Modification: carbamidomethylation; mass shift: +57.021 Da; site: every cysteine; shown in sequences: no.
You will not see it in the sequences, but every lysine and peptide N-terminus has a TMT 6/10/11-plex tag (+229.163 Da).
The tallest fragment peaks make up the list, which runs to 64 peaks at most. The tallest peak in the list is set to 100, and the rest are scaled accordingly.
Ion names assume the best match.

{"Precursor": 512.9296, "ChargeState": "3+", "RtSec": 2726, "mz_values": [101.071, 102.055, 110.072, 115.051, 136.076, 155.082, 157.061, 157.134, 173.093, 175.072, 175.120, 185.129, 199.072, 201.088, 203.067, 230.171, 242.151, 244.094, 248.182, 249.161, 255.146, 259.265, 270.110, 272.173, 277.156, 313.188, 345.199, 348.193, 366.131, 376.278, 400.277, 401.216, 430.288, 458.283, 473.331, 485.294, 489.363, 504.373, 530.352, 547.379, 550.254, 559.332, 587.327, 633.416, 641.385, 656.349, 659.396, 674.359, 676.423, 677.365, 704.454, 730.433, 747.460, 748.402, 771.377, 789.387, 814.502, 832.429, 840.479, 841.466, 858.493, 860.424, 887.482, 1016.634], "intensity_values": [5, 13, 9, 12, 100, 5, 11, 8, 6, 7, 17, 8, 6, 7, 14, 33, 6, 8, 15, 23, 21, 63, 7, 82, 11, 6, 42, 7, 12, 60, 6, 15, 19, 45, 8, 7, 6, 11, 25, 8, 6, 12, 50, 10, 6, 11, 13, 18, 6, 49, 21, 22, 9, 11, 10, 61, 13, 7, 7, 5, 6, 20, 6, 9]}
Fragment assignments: immonium E 102.055; immonium Y 136.076; int SN(deam)-CO 175.072; y1 175.120; int SN(deam) 203.067; cleaved tag 230.171; int YL-CO 249.161; y2-NH3 255.146; y2 272.173; int YL 277.156; b1 345.199; int AYL 348.193; y3 401.216; a2 430.288; b2 458.283; a3 559.332; b3 587.327; b4-H2O 656.349; b4 674.359; y5 677.365; y6 748.402; b5-H2O 771.377; b5 789.387; a6 832.429; b6 860.424
Candidate sequences:
  DIESN(deam)AYLEPR - 99%
PTMs: deamidation on N5; Error: -0.0 ppm; Explained intensity: 60%; Bond coverage: 9 of 10; Observed mass: 1535.767 Da

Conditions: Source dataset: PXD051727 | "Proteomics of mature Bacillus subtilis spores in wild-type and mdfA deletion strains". The biological source of the sample is Bacillus subtilis PY79. The sample: strain: PY79; material: mature spores; extract: high pH reversed-phase peptide fraction; fraction: 1. For digestion, trypsin was used. Measurements were performed with Orbitrap Fusion as the instrument.